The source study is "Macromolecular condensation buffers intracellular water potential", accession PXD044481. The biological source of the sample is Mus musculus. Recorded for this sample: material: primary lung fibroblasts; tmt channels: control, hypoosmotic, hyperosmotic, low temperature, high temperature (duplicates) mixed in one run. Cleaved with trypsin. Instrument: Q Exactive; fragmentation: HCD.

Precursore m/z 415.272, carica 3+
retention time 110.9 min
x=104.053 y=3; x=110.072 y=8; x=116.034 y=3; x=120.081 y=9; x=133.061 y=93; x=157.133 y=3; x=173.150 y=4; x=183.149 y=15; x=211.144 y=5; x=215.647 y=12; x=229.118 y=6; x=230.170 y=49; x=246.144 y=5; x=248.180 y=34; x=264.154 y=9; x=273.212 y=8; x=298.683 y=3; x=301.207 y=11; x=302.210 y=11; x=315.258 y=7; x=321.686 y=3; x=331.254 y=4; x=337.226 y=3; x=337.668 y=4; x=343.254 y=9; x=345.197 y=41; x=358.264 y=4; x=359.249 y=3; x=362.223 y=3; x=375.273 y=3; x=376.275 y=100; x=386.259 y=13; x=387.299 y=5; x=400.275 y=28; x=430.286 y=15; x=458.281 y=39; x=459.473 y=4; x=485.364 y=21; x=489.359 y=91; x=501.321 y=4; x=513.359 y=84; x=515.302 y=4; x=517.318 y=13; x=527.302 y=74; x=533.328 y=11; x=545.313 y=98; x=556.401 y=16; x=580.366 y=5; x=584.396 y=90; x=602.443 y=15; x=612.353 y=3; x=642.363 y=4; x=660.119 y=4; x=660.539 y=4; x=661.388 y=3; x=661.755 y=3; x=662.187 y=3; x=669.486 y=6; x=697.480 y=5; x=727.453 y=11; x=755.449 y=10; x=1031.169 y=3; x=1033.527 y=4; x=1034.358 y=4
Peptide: (+229.16)-DISPLLK(+229.16)
Certainty: moderate
Alternatives: (+229.16)-DLSPLLK(+229.16) [very weak]; (+229.16)-DISPILK(+229.16) [very weak]
Peak identities (best match): internal PL-CO at 183.149; internal PL at 211.144; intact tag at 230.170; b1 at 345.197; y1-H2O at 358.264; y1-NH3 at 359.249; y1 at 376.275; a2 at 430.286; b2 at 458.281; y2 at 489.359; a3 at 517.318; b3-H2O at 527.302; b3 at 545.313; y3 at 602.443; b4 at 642.363; a5 at 727.453; b5 at 755.449